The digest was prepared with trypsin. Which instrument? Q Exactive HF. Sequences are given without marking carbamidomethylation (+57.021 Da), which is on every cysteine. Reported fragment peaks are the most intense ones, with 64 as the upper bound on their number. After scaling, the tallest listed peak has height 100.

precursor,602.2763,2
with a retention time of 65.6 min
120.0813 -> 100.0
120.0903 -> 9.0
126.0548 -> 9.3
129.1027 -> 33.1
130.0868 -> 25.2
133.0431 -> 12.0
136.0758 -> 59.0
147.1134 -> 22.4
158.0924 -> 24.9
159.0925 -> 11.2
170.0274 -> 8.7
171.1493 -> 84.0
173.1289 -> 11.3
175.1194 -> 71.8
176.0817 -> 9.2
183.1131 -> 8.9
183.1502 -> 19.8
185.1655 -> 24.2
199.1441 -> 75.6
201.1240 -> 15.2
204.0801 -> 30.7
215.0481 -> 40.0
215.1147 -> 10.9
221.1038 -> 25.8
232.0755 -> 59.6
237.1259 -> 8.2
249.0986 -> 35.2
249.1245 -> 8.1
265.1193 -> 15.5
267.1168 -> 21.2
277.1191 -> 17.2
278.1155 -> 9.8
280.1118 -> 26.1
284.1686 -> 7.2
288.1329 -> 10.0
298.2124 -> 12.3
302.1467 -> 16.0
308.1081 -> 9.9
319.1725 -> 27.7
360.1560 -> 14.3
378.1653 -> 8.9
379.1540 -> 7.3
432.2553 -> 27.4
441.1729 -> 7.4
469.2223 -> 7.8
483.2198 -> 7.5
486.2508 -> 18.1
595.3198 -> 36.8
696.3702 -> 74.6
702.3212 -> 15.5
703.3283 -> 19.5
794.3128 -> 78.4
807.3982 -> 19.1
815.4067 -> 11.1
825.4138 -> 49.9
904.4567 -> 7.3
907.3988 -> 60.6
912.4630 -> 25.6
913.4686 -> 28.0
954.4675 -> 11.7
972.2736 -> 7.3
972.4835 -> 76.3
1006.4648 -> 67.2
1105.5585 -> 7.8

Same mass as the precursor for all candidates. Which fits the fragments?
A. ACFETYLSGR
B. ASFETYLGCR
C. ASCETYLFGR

Best fit: A
Matched b and y ions per candidate: 8 for A, 1 for B and 1 for C.

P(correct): 0.99
Annotation:
120.08	imm. F
133.04	imm. C(cam)
136.08	imm. Y
158.09	y1-NH3+
173.13	int. LS-CO
175.12	y1+
183.11	int. LS-H2O
201.12	int. LS
204.08	a2+
215.11	y2-NH3+
232.08	b2+
237.13	int. TY-CO
249.12	int. FE-CO
265.12	int. TY
277.12	int. FE
280.11	int. CF-CO
302.15	y3-NH3+
308.11	int. CF
319.17	y3+
360.16	int. FET-H2O
378.17	int. FET
432.26	y4+
595.32	y5+
696.37	y6+
807.40	y7-H2O+
825.41	y7+
954.47	y8-H2O+
972.48	y8+